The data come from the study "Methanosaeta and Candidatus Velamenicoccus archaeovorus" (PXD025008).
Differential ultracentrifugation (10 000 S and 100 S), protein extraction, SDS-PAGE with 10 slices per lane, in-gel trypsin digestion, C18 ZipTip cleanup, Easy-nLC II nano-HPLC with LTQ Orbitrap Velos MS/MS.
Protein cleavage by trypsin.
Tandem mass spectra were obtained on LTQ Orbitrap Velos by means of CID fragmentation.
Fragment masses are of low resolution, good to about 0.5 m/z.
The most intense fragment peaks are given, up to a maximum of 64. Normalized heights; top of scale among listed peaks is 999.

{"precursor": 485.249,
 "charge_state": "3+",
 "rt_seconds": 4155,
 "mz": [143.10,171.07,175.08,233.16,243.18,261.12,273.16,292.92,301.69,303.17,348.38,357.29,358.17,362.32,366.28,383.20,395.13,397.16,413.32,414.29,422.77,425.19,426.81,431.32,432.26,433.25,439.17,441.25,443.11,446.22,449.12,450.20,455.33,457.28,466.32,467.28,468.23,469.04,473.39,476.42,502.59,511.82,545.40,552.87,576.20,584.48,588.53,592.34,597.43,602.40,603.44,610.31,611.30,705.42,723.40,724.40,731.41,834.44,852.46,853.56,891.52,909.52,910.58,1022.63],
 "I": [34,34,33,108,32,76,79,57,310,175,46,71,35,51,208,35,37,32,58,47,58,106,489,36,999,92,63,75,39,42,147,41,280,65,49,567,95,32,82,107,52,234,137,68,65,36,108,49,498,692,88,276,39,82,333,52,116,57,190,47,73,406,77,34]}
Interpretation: FISFDLEGLEQR
Confidence: near certain, 99%
Mods: none
Formula: C66H100N16O21
Theoretical neutral mass: 1452.7249 Da
Matched intensity: 81%
Residues the ladder does not order: F1-I2, F4-D5
Interpreted peaks: y1 (175.08), a2 (233.16), b2-H2O (243.18), b2 (261.12), y4 2+ (273.16), y5 2+ (301.69), y2 (303.17), b3 (348.38), b6 2+ (362.32), y6 2+ (366.28), y7 2+ (422.77), b7 2+ (426.81), y3 (432.26), y3 isotope (433.25), b8-H2O 2+ (446.22), b8 2+ (455.33), a4 (467.28), b9 2+ (511.82), y4 (545.40), y10-H2O 2+ (588.53), b5-H2O (592.34), y10 2+ (597.43), y5 (602.40), y5 isotope (603.44), b5 (610.31), b5 isotope (611.30), b6-H2O (705.42), b6 (723.40), b6 isotope (724.40), y6 (731.41), b7-H2O (834.44), b7 (852.46), b7 isotope (853.56), b8 (909.52), b8 isotope (910.58), b9 (1022.63)